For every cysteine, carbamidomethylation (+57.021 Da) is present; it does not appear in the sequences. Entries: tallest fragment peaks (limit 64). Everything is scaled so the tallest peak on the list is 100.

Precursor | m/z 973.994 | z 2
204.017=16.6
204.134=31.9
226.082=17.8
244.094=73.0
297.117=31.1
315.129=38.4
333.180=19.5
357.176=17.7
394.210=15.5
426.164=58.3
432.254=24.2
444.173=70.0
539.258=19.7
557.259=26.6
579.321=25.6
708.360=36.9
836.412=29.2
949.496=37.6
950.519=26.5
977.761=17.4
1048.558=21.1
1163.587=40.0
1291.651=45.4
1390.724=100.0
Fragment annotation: y2+ 204.134; y3+ 333.180; y4+ 432.254; y5+ 579.321; y6+ 708.360; y7+ 836.412; y8+ 949.496; y9+ 1048.558; y10+ 1163.587; y11+ 1291.651; y12+ 1390.724; b3+ 315.129; b4+ 444.173; b5+ 557.259; b3-H2O+ 297.117; b4-H2O+ 426.164; internal NE-H2O 226.082; internal NE 244.094; internal NEI 357.176
Putative peptide: EANEIVQDVLQEFVEGK [probable]; else ENAEIVQDVLQEFVEGK [unlikely]
The peaks leave doubt about the order of one residue pair.
Modified residues: none; Matched intensity: 89%; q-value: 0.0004; Order taken from the database: E1-N3, G16-K17

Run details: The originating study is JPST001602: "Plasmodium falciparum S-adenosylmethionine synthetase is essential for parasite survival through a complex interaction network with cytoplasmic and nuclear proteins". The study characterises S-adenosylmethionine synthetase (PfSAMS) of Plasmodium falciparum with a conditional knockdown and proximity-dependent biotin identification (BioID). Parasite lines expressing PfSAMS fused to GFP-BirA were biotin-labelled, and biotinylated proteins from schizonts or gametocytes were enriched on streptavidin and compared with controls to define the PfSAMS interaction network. Experimental condition: organism: Plasmodium falciparum; strain: NF54; extract: streptavidin pull-down of biotinylated proteins; method: nanoLC-MS/MS Orbitrap Exploris 480 DDA positive mode. Peptides were generated by digestion with trypsin. Acquired with HCD fragmentation.